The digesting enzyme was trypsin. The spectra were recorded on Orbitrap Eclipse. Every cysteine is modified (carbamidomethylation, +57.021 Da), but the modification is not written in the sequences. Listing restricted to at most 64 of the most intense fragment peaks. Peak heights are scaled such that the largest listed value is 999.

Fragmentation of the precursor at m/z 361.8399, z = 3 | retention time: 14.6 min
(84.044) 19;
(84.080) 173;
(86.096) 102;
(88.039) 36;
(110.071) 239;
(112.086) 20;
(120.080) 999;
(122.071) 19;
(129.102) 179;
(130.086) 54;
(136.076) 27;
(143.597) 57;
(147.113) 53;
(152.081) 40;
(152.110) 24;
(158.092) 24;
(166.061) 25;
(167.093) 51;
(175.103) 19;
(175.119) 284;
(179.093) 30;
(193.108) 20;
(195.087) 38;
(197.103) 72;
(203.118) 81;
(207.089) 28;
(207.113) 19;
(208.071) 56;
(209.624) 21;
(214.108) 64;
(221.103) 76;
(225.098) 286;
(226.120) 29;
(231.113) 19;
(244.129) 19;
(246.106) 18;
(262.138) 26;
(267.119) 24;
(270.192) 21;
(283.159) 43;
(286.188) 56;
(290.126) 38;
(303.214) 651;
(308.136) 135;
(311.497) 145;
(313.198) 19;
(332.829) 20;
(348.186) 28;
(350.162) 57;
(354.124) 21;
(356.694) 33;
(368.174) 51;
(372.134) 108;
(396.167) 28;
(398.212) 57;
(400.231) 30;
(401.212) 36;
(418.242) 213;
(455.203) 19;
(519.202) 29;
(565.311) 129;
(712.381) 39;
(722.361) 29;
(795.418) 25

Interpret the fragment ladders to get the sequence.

The neutral mass calculated from the precursor m/z 361.8399 and charge 3+ is 1082.498 Da.

y ladder as read from the C-terminus, with water plus a proton (19.018) as the base:
y1 175.119: +156.101 = R
y2 303.214: +128.095 = K
y3 418.242: +115.028 = D
y4 565.311: +147.069 = F
y5 712.381: +147.070 = F
Remainder from the last y ion to MH+: 371.12 = an unresolved gap

The b-ion series, read from the N-terminus, with a start of 1.007 (one proton):
b2 225.098: +224.091 = possibly H + S
b3 372.134: +147.036 = M(+15.99)
b4 519.202: +147.068 = F

Partial sequence: <224.091>M(ox)FFDKR.

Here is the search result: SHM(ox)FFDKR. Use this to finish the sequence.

The gap of 224.091 is SH, calculated 224.091.
Whole peptide: calculated 1082.497 Da, measured 1082.498.

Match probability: 0.99
Assigned peaks:
* 175.119 = y1
* 303.214 = y2
* 152.110 = y2++
* 418.242 = y3
* 209.624 = y3++
* 565.311 = y4
* 283.159 = y4++
* 712.381 = y5
* 356.694 = y5++
* 332.829 = y7+++
* 225.098 = b2
* 372.134 = b3
* 519.202 = b4
* 455.203 = b7++
* 158.092 = y1-NH3
* 286.188 = y2-NH3
* 143.597 = y2-NH3++
* 400.231 = y3-H2O
* 401.212 = y3-NH3
* 795.418 = y6-CH4SO
* 207.089 = b2-H2O
* 308.136 = b3-CH4SO
* 354.124 = b3-H2O
* 197.103 = a2
* 244.129 = internal DK
* 84.080 = imm K-NH3
* 88.039 = imm D
* 110.071 = imm H
* 112.086 = imm R-NH3
* 120.080 = imm F